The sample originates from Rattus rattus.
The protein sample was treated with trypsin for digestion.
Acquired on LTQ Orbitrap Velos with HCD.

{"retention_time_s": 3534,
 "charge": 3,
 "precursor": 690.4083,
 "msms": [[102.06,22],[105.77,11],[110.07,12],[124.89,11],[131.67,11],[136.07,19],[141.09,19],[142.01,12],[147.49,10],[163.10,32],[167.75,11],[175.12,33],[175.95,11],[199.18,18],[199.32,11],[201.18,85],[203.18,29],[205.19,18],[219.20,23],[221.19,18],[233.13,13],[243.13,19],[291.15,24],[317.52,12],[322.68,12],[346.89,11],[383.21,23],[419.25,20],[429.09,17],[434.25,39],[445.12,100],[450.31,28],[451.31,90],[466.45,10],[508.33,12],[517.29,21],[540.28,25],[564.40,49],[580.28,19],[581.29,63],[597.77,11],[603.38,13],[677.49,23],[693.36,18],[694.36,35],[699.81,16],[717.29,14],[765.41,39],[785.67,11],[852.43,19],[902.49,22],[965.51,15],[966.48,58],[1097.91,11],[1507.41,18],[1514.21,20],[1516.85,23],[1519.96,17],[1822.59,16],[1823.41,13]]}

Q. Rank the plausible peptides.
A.
- [+304.2054]-EM[+15.9949]IASNIEAIIIK[+304.2054]: firm

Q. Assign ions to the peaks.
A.
y1	451.31
y2	564.40
y3	677.49
b1	434.25
b2	581.29
b4	765.41
b5	852.43
b6	966.48
b2-CH4SO	517.29
b6-CH4SO	902.49
Imm-E	102.06

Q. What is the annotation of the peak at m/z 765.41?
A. For m/z 765.41, the assignment is b4: the first 4 residues (EMIA), charge 1+.

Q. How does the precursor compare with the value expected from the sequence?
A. Calculated m/z: 690.4094; error: -1.6 ppm.

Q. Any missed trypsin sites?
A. The peptide contains none.

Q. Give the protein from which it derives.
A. Diphthine--ammonia ligase (Dph6, Q5M9F5, Rattus norvegicus), residues 152 to 164.